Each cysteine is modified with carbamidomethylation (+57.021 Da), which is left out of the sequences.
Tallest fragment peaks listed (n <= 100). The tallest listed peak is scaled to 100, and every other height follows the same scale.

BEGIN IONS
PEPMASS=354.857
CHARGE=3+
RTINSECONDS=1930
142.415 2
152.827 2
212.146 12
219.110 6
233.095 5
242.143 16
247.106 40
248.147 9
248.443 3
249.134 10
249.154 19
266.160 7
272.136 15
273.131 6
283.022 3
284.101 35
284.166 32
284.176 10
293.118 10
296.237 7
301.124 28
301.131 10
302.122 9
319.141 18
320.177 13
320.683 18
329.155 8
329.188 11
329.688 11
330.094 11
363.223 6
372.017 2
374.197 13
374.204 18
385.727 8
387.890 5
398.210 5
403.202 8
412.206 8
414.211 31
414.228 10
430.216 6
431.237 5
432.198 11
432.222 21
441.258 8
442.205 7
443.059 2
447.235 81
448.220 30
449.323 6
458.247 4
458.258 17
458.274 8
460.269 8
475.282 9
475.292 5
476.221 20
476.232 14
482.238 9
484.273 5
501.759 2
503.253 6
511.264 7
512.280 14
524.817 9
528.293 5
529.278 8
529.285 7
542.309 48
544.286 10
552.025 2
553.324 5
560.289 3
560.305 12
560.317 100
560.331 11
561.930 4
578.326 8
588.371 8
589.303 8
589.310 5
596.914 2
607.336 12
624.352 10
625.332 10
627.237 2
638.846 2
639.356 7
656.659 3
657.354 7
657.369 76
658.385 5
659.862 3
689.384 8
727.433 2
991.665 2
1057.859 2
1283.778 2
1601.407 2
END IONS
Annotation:
560.317,y4+
447.235,y3+
657.369,y5+
542.309,y4-H2O+
414.211,int. IYH
320.683,y5-NH3++
374.204,int. YLP
329.188,y5++
284.176,y2+
293.118,b2+
385.727,y6++
266.160,y2-H2O+
511.264,int. PIYH
430.216,y3-NH3+
503.253,b4+
Best hit: EYLPIYHK (high)
Mods: none; Monoisotopic mass: 1061.5546 Da; Bond coverage: 5 of 7; Source protein: Helicase ATP-binding domain-containing protein (NEF87_001046, A0ABY6HQD2); Location: 184-191; Measured neutral mass: 1061.549 Da; Order taken from the database: E1-Y2, H7-K8

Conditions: The sample was taken from Candidatus Lokiarchaeum ossiferum. Sample details: material: formaldehyde-crosslinked cell lysate; treatment: anti-Lokiactin antibody pull-down; extract: immunoprecipitation, on-bead digest. Enzyme used for proteolysis: trypsin. Which instrument? timsTOF HT.